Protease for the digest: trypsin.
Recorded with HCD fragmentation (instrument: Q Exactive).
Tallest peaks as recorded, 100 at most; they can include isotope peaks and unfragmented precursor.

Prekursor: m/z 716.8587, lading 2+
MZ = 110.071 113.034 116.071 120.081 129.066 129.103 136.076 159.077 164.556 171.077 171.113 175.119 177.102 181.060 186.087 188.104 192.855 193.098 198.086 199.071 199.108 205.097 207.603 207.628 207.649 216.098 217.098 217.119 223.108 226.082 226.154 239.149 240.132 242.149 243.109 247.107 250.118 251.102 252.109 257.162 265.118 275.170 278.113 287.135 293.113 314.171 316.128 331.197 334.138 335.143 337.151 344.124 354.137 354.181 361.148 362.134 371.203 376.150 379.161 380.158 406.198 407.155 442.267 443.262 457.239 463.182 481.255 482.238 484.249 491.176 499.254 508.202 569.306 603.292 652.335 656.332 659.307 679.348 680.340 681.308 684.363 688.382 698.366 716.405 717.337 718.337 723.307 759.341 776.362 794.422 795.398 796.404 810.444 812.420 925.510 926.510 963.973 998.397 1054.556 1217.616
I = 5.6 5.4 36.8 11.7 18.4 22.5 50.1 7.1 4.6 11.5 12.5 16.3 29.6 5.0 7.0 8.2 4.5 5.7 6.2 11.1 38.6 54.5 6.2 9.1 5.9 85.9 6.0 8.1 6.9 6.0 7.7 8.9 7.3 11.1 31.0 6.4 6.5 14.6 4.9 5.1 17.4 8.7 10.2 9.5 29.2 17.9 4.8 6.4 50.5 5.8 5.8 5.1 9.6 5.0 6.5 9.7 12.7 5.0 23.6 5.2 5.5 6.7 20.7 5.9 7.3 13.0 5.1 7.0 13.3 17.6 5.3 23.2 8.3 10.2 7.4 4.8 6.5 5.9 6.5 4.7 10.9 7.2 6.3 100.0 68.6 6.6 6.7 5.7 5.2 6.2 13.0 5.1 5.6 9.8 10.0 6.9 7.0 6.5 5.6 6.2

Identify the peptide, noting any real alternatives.
TNYEIQNQKPTP
ID confidence: confident, 99%

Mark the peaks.
116.071: y1
136.076: imm. Y
188.104: a2
198.086: b2-H2O
199.071: b2-NH3
199.108: y2-H2O
216.098: b2
217.119: y2
314.171: y3
361.148: b3-H2O
362.134: b3-NH3
371.203: int(NQK)
379.161: b3
406.198: int(YEI)
407.155: int(NYE)
442.267: y4
484.249: int(IQNQ)
491.176: b4-NH3
508.202: b4
684.363: y6
794.422: y7-H2O
795.398: y7-NH3
796.404: y7-NH3 isotope
812.420: y7
925.510: y8
926.510: y8 isotope
1054.556: y9
1217.616: y10

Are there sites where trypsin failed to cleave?
The peptide contains none.

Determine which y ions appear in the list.
y1, y2, y3, y4, y6, y7, y8, y9 and y10.

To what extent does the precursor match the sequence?
Computed m/z 716.8570, giving +2.4 ppm error.